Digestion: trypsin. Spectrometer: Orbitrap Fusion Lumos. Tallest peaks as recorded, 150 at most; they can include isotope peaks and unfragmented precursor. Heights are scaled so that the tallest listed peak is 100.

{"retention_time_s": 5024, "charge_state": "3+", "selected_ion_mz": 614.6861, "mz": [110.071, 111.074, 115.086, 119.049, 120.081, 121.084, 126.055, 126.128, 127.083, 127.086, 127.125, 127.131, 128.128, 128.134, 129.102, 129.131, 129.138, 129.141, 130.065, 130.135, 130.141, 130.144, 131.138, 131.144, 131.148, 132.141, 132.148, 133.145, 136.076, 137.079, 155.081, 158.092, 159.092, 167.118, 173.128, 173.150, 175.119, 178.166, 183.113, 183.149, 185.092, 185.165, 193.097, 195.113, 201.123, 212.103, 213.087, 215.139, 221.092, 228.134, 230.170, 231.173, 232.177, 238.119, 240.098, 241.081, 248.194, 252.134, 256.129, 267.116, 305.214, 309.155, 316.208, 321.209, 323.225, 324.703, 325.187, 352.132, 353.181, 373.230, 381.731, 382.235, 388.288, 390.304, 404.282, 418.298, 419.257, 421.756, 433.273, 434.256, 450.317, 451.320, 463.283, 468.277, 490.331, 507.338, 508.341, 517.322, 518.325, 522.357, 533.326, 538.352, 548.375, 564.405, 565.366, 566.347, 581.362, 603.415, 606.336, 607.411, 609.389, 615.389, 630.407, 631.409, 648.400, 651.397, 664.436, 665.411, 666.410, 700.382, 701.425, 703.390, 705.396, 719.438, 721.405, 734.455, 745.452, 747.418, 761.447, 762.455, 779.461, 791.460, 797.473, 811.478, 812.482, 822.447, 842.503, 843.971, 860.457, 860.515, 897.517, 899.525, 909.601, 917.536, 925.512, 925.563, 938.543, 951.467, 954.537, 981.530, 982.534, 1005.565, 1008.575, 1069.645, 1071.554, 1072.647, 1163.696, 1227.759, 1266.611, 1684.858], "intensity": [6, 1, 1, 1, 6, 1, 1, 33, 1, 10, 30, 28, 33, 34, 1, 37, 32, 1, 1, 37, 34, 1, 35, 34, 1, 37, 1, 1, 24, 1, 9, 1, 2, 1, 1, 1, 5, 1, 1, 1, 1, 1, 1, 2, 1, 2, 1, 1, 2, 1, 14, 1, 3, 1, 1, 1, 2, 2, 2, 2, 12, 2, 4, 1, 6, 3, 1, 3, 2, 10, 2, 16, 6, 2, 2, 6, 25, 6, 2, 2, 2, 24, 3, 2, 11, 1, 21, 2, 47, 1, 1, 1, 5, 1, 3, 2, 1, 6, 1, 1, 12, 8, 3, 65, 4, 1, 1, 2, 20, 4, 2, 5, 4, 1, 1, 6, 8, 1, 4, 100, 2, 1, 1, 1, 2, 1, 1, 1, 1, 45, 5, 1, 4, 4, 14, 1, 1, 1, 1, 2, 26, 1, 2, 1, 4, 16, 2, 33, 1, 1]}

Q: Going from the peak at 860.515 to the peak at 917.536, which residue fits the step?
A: The distance between the peaks is 57.021, which fits the residue mass of glycine (G), 57.021.

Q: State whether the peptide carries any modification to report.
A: Yes, as follows: a TMTpro tag on the N-terminus and a TMTpro tag on K12.

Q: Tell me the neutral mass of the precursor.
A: A neutral mass of 1841.036 Da follows from (m/z − 1.00728) × 3.

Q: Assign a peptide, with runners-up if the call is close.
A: [+304.2071]-NVLMYGPPGTGK[+304.2071] (prob. 0.99)

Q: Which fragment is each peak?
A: 762.455 b4, 631.409 b3, 518.325 b2, 860.515 y6, 130.135 tag reporter, 132.141 tag reporter, 129.131 tag reporter, 131.138 tag reporter, 128.134 tag reporter, 131.144 tag reporter, 130.141 tag reporter, 126.128 tag reporter, 128.128 tag reporter, 129.138 tag reporter, 127.125 tag reporter, 127.131 tag reporter, 982.534 b6, 419.257 b1, 451.320 y1, 136.076 Imm-Y, 508.341 y2, 666.410 y4, 382.235 y5^2+, 925.512 b5, 305.214 tag ion, 609.389 y3, 490.331 a2, 127.086 int GP-CO, 373.230 y5-H2O^2+, 155.081 int GP, 745.452 y5-H2O, 734.455 a4, 603.415 a3, 421.756 y6-H2O^2+, 703.390 y11-H2O^2+, 897.517 a5, 648.400 y4-H2O, 917.536 y7, 324.703 y4-H2O^2+, 352.132 int MYG, 252.134 int GPP, 309.155 int GPPG, 195.113 int PP, 256.129 int PGT, 353.181 int PPGT, 221.092 int YG, 132.148 tag reporter, 238.119 int PGT-H2O, 167.118 int PP-CO, 193.097 int YG-CO, 954.537 a6, 133.145 tag reporter, 129.141 tag reporter, 131.148 tag reporter, 137.079 Imm-Y 13C, 130.144 tag reporter, 842.503 y6-H2O, 899.525 y7-H2O

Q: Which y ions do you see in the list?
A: y1, y2, y3, y4, y5, y6 and y7.

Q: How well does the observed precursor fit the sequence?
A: The error is -0.1 ppm, given a calculated m/z of 614.6862.

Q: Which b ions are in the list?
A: b1, b2, b3, b4, b5 and b6.

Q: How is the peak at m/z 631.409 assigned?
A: The annotation at m/z 631.409 is b3, which stands for the first 3 residues (NVL), charge 1+.